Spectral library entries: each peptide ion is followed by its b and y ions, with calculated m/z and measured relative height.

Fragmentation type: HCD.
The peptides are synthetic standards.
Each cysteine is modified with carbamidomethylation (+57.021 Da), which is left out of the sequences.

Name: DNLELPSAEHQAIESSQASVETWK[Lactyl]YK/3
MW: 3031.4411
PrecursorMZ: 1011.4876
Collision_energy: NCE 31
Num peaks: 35
147.113 30 y1
230.077 93 b2
310.176 26 y2
343.161 44 b3
472.204 100 b4
510.292 37 y3
585.288 31 b5
592.303 2 y9++
682.341 6 b6
696.372 27 y4
743.365 52 y12++
769.373 4 b7
797.419 36 y5
817.886 1 b15++
925.432 7 b17++
926.462 50 y6
960.950 5 b18++
1004.466 35 b19++
1032.505 16 y17++
1112.562 54 y8
1183.599 24 y9
1224.588 50 y21++
1234.570 1 b11
1281.130 16 y22++
1305.607 11 b12
1311.658 6 y10
1345.651 16 y23++
1398.690 11 y11
1418.691 12 b13
1443.675 1 b25++
1485.722 29 y12
1547.734 11 b14
1614.765 9 y13
1798.886 4 y15
1926.944 1 y16

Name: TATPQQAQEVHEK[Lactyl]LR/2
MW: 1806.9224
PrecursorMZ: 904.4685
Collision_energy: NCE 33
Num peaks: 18
173.092 30 b2
175.119 31 y1
274.140 8 b3
288.203 11 y2
488.319 26 y3
591.317 3 y9++
617.362 24 y4
719.376 8 y11++
754.421 55 y5
767.902 100 y12++
818.426 13 y13++
853.489 33 y6
982.532 36 y7
1110.590 50 y8
1181.627 72 y9
1309.686 53 y10
1437.745 17 y11
1534.797 30 y12

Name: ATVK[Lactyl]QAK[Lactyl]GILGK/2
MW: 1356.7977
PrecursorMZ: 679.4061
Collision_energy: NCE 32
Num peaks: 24
147.113 33 y1
173.092 46 b2
204.134 100 y2
272.160 18 b3
317.218 73 y3
430.302 5 y4
443.771 1 y8++
464.759 5 b8++
472.277 8 b4
487.324 45 y5
543.830 36 y9++
577.843 3 b10++
593.364 5 y10++
600.335 18 b5
671.372 3 b6
687.440 26 y6
758.477 37 y7
871.488 5 b7
886.536 56 y8
928.510 4 b8
1041.594 9 b9
1086.652 40 y9
1185.720 14 y10
1211.699 1 b11

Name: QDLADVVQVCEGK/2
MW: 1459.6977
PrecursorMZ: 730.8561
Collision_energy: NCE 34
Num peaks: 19
147.113 20 y1
204.134 33 y2
244.093 75 b2
333.177 21 y3
357.177 40 b3
410.205 16 y7++
428.214 6 b4
493.208 100 y4
543.241 6 b5
592.276 57 y5
642.309 6 b6
720.334 55 y6
741.378 6 b7
819.403 91 y7
918.471 42 y8
1033.498 84 y9
1104.535 65 y10
1217.620 24 y11
1332.646 9 y12

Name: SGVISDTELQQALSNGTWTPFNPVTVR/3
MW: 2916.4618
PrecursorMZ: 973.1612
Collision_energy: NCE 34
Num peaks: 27
145.061 2 b2
175.119 19 y1
244.129 33 b3
274.187 4 y2
286.182 3 y5++
357.213 9 b4
375.235 7 y3
444.245 3 b5
465.264 6 y8++
515.788 4 y9++
559.272 2 b6
571.356 25 y5
660.320 4 b7
685.399 16 y6
789.362 6 b8
832.468 9 y7
902.447 7 b9
929.520 100 y8
944.489 6 y17++
1030.568 42 y9
1158.564 4 b11
1216.647 25 y10
1229.601 7 b12
1317.695 4 y11
1374.716 7 y12
1488.759 5 y13
1575.791 5 y14